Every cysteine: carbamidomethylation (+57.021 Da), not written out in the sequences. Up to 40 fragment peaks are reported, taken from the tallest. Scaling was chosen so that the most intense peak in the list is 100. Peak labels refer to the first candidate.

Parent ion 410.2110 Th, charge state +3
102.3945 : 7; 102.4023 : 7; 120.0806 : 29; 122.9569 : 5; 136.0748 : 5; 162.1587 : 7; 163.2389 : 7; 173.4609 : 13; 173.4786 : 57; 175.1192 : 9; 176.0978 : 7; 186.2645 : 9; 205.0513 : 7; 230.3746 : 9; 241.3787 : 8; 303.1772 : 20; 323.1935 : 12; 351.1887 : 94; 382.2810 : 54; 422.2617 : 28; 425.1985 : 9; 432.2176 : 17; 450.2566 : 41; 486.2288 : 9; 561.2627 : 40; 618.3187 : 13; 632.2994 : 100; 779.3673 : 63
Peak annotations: F immonium at 120.0806; y(1) at 175.1192; b(3)^2 at 176.0978; y(2) at 303.1772; a(3) at 323.1935; b(3) at 351.1887; a(4) at 422.2617; y(3) at 432.2176; b(4) at 450.2566; y(4) at 561.2627; y(5) at 632.2994; y(6) at 779.3673
ID: RGHVFAEEQR
Estimated probability: 0.99
Mods: none
Formula: C52H81N19O16
Calculated monoisotopic mass: 1227.6109 Da
Precursor error: +0.2 ppm
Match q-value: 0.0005
Protein: Elongation factor 2 (eft2b, B6JXX7)
Protein positions: 751-760
Protein's organism: Schizosaccharomyces japonicus

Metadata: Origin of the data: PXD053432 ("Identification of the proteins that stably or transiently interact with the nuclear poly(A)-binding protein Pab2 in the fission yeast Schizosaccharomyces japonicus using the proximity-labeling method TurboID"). The sample was prepared from Schizosaccharomyces japonicus. The study asks which proteins stably or transiently associate with the nuclear poly(A)-binding protein Pab2 in fission yeast Schizosaccharomyces japonicus, as part of work on Pab2's role in centromeric heterochromatin. Biotinylated proteins from a strain expressing Pab2-TurboID were compared with those from the untagged parental strain. Sample conditions: material: vegetative cells; genotype: parental strain (untagged); treatment: no bait (parental control); extract: streptavidin enrichment of biotinylated proteins. Digestion protease: trypsin. The instrument was Orbitrap Fusion, and the fragmentation method was HCD.